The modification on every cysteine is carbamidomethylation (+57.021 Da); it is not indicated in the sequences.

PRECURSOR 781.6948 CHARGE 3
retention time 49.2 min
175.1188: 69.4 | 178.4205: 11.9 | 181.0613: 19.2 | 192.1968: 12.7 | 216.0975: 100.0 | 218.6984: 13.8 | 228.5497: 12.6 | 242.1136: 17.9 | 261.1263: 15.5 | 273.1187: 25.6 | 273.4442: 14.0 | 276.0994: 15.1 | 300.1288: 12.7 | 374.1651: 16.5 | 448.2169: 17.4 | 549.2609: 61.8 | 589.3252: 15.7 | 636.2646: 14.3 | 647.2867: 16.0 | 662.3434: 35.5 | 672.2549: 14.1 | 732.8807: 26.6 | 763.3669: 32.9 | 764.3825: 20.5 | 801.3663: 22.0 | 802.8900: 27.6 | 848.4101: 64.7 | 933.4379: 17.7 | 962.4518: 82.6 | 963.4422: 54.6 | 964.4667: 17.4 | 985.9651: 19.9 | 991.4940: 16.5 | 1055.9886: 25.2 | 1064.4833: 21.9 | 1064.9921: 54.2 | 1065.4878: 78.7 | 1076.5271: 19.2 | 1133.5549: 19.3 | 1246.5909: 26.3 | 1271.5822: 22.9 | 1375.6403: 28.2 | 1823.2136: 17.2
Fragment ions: 175.1188 = y1 | 216.0975 = b2 | 273.1187 = b3 | 374.1651 = b4 | 448.2169 = y4 | 549.2609 = y5 | 662.3434 = y6 | 802.8900 = y15 2+ | 848.4101 = y8 | 962.4518 = y9 | 1055.9886 = y20-NH3 2+ | 1064.4833 = y20 2+ | 1064.9921 = y20 2+ isotope | 1065.4878 = y20 2+ 2nd isotope | 1246.5909 = y12 | 1375.6403 = y13
Best hit: SQGTYSDTKENGINGELTSADR (99%)
Theoretical neutral mass: 2342.0622 Da
Mass error: +0.1 ppm
Explained intensity: 59%
Backbone bonds with an ion: 12 of 21
Protein match: Microtubule-associated protein 2 (Map2, P20357)
Protein positions: 63-84
Precursor neutral mass: 2342.063 Da

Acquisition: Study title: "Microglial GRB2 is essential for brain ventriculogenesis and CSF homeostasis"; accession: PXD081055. Species sampled: Mus musculus. Sample details: material: whole brain; genotype: microglia-specific Grb2 knockout (Cx3cr1-Cre Grb2 fl/fl); health: hydrocephalus. The digest was prepared with trypsin. Acquired on Q Exactive Plus with HCD.